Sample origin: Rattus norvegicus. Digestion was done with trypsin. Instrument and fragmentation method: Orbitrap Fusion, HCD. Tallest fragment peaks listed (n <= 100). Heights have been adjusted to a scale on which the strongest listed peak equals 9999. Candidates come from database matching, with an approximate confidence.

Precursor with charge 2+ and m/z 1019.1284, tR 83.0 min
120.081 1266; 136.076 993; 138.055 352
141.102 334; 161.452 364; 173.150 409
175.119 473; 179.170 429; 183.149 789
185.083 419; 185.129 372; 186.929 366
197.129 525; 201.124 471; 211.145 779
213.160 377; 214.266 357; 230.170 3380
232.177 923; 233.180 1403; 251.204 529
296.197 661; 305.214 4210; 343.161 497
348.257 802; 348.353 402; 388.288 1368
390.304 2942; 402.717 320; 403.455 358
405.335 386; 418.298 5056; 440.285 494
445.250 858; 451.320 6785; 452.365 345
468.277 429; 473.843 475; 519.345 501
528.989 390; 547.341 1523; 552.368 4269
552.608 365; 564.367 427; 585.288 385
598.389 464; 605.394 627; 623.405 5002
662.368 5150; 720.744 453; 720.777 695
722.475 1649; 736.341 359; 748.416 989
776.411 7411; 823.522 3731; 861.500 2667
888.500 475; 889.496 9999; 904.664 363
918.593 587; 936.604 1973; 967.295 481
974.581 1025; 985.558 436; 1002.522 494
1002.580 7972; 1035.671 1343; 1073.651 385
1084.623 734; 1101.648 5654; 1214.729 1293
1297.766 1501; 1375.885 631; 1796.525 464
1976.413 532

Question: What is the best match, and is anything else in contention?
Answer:
1) [TMTpro]-LEDNLLVLTVATK[TMTpro]: 99%

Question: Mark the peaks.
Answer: int. TV at 201.124, int. LV at 213.160, tag ion at 305.214, int. DNL at 343.161, a1 at 390.304, b1 at 418.298, int. NLLV at 440.285, y1 at 451.320, a2 at 519.345, b2 at 547.341, y2 at 552.368, y3-18 at 605.394, y3 at 623.405, b3 at 662.368, y4 at 722.475, a4 at 748.416, b4 at 776.411, y5 at 823.522, a5 at 861.500, b5 at 889.496, y6-18 at 918.593, y6 at 936.604, a6 at 974.581, b6-17 at 985.558, b6 at 1002.580, y7 at 1035.671, a7 at 1073.651, b7-17 at 1084.623, b7 at 1101.648, b8 at 1214.729, b9-18 at 1297.766, y10 at 1375.885

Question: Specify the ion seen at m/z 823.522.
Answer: m/z 823.522 is identified as y5, representing the last 5 residues (TVATK), charge 1+.

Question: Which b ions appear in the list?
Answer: b1, b2, b3, b4, b5, b6, b7 and b8.